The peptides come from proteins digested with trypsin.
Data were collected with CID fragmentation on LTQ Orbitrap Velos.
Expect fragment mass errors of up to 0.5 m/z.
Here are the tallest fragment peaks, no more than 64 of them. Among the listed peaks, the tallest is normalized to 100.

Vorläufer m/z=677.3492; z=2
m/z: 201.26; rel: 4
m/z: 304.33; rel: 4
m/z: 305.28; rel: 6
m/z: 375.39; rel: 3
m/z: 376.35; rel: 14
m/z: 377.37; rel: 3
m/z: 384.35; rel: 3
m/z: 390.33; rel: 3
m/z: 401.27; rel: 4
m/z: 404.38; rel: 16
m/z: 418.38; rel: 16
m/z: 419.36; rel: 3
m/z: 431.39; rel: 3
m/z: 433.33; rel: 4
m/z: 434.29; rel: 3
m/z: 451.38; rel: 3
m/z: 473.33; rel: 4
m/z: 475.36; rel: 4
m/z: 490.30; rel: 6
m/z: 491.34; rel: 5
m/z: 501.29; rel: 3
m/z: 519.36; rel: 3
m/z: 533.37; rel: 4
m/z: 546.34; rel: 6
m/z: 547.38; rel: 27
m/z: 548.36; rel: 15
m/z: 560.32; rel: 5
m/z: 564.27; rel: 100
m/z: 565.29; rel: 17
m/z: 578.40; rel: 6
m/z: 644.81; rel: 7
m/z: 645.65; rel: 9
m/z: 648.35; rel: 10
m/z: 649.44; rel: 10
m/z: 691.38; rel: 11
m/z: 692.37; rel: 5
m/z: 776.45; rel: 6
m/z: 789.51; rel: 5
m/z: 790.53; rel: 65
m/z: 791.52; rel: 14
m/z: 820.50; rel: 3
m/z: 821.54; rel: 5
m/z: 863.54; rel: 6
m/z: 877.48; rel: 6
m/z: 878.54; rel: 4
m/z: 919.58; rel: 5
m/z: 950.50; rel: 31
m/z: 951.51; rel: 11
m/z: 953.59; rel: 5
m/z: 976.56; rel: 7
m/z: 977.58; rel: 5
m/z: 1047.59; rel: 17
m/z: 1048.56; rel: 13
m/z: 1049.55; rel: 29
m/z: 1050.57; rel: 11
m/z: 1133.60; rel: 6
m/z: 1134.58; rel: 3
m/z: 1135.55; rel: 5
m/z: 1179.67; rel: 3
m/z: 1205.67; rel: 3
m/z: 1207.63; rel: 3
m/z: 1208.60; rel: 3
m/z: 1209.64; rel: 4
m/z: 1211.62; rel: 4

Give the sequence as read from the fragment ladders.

The neutral mass of the precursor (m/z 677.3492, 2+) is 1352.684 Da.

y ladder as read from the C-terminus, with water plus a proton (19.018) as the base:
y2 304.33: +285.31 = perhaps E + R, or V + W (order unknown)
y3 401.27: +96.94 = P
y4 564.27: +163.00 = Y
y6 776.45: +212.18 = perhaps D + P, or L/I + V (order unknown)
y7 863.54: +87.09 = S
y8 950.50: +86.96 = S
How far from the last y ion to MH+? 403.19 = V with the terminal +304.21

b-ion series, N-terminus onward, starting at 1.007 (a proton):
b1 404.38: +403.37 = V with the terminal +304.21
b3 578.40: +174.02 = possibly S + S
b5 790.53: +212.13 = perhaps D + P, or L/I + V (order unknown)
b6 953.59: +163.06 = Y
b8 1179.67: +226.08 = perhaps E + P, or L/I + L/I (order unknown)
Between the last b ion and the whole peptide (MH+ - H2O): 156.01 = R

Across the two ladders, b 1179.67 to the complement of y 304.33: 129.30 = E

From these steps alone: (+304.21)-VSS[212.13]YPER.

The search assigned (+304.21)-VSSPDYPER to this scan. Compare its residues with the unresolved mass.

212.13 = PD (calculated 212.080)
Total: 1352.688 Da calculated, 1352.684 Da from the precursor.

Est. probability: 99%
Annotated peaks: y2+ (304.33) | a1+ (376.35) | y3-NH3+ (384.35) | y3+ (401.27) | b1+ (404.38) | b2-H2O+ (473.33) | y4-H2O+ (546.34) | y4-NH3+ (547.38) | b3-H2O+ (560.32) | y4+ (564.27) | y4+ 13C (565.29) | b3+ (578.40) | y6+ (776.45) | b5+ (790.53) | b5+ 13C (791.52) | y7+ (863.54) | y8+ (950.50) | y8+ 13C (951.51) | b6+ (953.59) | b8+ (1179.67)